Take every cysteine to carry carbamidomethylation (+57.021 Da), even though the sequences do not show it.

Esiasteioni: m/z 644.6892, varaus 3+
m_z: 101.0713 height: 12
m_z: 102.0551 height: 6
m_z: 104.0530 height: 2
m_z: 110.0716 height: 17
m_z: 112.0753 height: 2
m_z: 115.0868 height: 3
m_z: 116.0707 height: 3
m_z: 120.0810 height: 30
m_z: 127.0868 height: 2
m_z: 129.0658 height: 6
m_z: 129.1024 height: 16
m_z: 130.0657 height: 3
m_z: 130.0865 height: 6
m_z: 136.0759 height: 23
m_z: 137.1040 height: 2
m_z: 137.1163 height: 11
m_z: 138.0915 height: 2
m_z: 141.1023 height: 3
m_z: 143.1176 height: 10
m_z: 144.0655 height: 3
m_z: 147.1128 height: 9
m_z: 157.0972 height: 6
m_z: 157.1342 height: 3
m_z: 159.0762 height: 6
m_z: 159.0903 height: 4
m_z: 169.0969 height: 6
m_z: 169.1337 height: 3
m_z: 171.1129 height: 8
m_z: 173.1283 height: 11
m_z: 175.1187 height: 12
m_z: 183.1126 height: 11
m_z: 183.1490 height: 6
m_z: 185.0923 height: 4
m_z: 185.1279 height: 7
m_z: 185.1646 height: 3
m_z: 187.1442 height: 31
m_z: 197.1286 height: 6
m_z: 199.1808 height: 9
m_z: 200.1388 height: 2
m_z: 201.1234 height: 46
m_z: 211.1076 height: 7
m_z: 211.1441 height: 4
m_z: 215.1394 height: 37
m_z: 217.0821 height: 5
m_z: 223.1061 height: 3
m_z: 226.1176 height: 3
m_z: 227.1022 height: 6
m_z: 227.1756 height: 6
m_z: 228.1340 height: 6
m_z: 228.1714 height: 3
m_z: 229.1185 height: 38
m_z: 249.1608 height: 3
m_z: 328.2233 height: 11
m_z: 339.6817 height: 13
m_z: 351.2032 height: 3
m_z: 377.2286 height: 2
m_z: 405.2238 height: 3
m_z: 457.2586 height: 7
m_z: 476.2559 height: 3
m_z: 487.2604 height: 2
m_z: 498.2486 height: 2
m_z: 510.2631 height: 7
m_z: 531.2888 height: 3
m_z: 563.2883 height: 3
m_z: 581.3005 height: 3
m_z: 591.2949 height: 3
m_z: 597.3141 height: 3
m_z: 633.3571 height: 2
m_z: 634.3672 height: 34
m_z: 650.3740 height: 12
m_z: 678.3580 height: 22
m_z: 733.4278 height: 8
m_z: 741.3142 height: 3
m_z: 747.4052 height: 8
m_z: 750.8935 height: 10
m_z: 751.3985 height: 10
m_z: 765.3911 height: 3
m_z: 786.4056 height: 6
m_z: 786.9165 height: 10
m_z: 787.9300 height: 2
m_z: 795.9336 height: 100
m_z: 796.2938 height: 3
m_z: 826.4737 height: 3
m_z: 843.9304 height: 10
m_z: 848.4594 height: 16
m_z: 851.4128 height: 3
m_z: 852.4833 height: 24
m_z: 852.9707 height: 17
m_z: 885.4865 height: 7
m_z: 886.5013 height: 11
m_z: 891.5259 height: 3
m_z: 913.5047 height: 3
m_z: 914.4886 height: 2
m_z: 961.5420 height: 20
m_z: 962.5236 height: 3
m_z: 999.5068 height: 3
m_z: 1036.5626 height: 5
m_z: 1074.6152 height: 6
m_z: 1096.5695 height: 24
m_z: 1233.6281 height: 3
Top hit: EVLPSTRLGTLSPAFSTR
How sure: very strong
Molecular formula: C85H142N24O27
Precursor mass error: -1.0 ppm
Backbone bonds with an ion: 8 of 17
Protein match: Staphylococcal nuclease domain-containing protein 1 (SND1, Q7KZF4)
Protein's organism: Homo sapiens
Precursor neutral mass: 1931.046 Da
Residues whose order the peaks leave open: E1-V2, S5-L11, F15-T17
Ion assignments:
102.0551 → a1
120.0810 → immonium F
175.1187 → y1
201.1234 → a2
211.1076 → b2-18
229.1185 → b2
339.6817 → y6^2+
510.2631 → y4
563.2883 → y5-18
581.3005 → y5
678.3580 → y6
747.4052 → y14^2+
765.3911 → y7
786.9165 → y15-18^2+
795.9336 → y15^2+
852.4833 → y16^2+

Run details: Species of origin: Homo sapiens. Sample conditions: material: formalin-fixed paraffin-embedded tumor tissue; clinical group: diffuse large B-cell lymphoma; mixed: patient tumor and super-SILAC cell line standard; extract: tryptic peptides, strong anion exchange fractionation. The protease here was trypsin. Fragmentation: HCD.